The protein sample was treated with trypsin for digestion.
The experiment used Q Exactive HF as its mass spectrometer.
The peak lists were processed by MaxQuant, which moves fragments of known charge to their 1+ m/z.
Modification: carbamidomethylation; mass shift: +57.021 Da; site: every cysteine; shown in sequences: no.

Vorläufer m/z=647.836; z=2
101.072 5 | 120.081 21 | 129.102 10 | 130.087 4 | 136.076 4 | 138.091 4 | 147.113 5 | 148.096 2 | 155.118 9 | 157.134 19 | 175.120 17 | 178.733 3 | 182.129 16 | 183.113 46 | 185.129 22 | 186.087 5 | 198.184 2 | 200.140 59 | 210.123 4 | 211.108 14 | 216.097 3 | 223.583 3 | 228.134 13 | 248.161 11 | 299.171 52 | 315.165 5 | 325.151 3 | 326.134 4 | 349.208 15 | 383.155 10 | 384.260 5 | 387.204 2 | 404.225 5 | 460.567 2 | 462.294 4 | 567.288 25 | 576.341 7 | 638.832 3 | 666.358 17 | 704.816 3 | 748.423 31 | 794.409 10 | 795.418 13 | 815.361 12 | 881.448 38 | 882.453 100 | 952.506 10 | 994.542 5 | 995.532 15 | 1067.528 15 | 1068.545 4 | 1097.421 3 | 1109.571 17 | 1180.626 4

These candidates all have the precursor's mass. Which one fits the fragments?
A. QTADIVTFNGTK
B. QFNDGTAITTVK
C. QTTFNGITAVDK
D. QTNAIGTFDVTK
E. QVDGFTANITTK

E, sequence QVDGFTANITTK.

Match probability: 0.99
Peak annotations: 101.072: a1, 120.081: immonium F, 129.102: y1-H2O, 130.087: y1-NH3, 147.113: y1, 200.140: a2, 210.123: b2-H2O, 211.108: b2-NH3, 228.134: b2, 248.161: y2, 299.171: internal ANI, 315.165: a3, 325.151: b3-H2O, 326.134: b3-NH3, 349.208: y3, 383.155: b4-NH3, 462.294: y4, 576.341: y5, 638.832: precursor-H2O++, 748.423: y7, 815.361: b8-H2O, 952.506: y9, 1067.528: y10